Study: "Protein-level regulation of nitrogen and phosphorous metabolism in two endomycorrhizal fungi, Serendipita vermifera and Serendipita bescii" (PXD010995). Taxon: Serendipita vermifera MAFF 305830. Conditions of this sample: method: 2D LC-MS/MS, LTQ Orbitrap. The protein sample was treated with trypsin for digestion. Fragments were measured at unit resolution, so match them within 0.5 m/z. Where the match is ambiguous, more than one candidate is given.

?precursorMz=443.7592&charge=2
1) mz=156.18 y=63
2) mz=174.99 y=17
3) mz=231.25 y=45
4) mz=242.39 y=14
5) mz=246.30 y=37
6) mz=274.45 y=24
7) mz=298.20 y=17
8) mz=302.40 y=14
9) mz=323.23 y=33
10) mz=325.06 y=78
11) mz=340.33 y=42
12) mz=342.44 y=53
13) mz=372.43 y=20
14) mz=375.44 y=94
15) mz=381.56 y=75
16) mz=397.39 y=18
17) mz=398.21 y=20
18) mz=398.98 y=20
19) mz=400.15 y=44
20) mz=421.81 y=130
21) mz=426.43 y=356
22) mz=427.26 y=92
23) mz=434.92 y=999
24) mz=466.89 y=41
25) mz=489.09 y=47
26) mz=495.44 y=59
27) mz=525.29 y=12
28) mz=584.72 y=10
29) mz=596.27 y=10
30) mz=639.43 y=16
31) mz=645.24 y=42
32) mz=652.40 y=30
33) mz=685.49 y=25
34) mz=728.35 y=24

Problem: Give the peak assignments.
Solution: 434.92 (precursor-18^2+) | 375.44 (y3) | 645.24 (y6) | 323.23 (y6^2+) | 398.21 (b4)

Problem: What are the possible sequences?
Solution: {"QLGVNTVR": 0.95}

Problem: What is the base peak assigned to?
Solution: m/z 434.92: precursor-18^2+, the whole peptide after loss of water.